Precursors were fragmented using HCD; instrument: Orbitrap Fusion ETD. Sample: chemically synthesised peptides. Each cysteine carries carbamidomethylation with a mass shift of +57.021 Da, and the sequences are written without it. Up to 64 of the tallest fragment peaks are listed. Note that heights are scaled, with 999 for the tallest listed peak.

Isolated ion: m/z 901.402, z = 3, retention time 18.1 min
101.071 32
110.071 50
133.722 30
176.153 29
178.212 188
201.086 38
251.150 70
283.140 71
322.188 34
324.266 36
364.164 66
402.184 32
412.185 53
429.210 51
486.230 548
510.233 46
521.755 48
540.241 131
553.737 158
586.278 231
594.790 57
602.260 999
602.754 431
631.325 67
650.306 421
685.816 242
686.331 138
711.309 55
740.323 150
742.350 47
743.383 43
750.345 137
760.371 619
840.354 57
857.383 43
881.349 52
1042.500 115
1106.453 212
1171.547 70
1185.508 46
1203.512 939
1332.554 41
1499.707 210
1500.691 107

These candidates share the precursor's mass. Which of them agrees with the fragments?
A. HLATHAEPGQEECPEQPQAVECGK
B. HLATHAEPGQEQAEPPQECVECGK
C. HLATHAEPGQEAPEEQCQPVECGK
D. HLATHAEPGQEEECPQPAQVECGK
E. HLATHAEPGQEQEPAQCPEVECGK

Answer B: HLATHAEPGQEQAEPPQECVECGK. The number of matched b and y ions is 10 for A, 17 for B, 10 for C, 10 for D and 13 for E.

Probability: 0.99
Peak annotations: 101.071: imm. Q, 110.071: imm. H, 201.086: internal-AE, 251.150: b2, 283.140: internal-PGQ, 322.188: b3, 364.164: y3, 412.185: internal-EPGQ, 521.755: b10(2+), 540.241: internal-PGQEQ, 553.737: y9(2+), 586.278: b11(2+), 602.260: y10(2+), 602.754: y10(2+) M+1, 631.325: b6, 650.306: b12(2+), 711.309: internal-PPQECV, 750.345: b14(2+), 760.371: b7, 881.349: y7, 1042.500: b10, 1106.453: y9, 1171.547: b11, 1185.508: y10-H2O, 1203.512: y10, 1332.554: y11